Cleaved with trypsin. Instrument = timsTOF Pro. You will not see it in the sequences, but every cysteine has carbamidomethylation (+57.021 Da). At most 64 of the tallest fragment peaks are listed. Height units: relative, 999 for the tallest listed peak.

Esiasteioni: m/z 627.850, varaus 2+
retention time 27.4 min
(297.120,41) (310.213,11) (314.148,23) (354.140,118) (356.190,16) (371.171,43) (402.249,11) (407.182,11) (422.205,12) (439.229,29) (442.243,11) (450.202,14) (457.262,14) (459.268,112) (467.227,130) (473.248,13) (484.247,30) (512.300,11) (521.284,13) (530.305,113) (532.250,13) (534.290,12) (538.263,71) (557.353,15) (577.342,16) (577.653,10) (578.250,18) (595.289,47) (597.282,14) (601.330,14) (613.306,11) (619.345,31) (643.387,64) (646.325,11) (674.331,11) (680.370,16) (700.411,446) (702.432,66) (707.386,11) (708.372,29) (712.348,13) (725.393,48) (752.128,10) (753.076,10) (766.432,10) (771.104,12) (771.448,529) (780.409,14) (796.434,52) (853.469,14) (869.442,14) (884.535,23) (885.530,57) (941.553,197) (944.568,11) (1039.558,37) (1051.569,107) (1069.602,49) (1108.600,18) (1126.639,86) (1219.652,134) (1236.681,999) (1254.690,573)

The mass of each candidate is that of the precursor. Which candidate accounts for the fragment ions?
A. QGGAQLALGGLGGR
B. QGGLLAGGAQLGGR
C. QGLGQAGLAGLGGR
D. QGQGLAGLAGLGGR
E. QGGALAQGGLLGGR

D, i.e. QGQGLAGLAGLGGR. Ion matches (b and y): 9 for A, 8 for B, 13 for C, 16 for D and 6 for E.

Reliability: secure, 99%
Peaks accounted for: 402.249 y4 | 459.268 y5 | 530.305 y6 | 643.387 y7 | 700.411 y8 | 771.448 y9 | 884.535 y10 | 941.553 y11 | 1069.602 y12 | 1126.639 y13 | 314.148 b3 | 371.171 b4 | 484.247 b5 | 725.393 b8 | 796.434 b9 | 853.469 b10 | 442.243 y5-NH3 | 297.120 b3-NH3 | 354.140 b4-NH3 | 467.227 b5-NH3 | 538.263 b6-NH3 | 595.289 b7-NH3 | 707.386 b8-H2O | 708.372 b8-NH3 | 619.345 precursor-NH3 2+ | 1254.690 precursor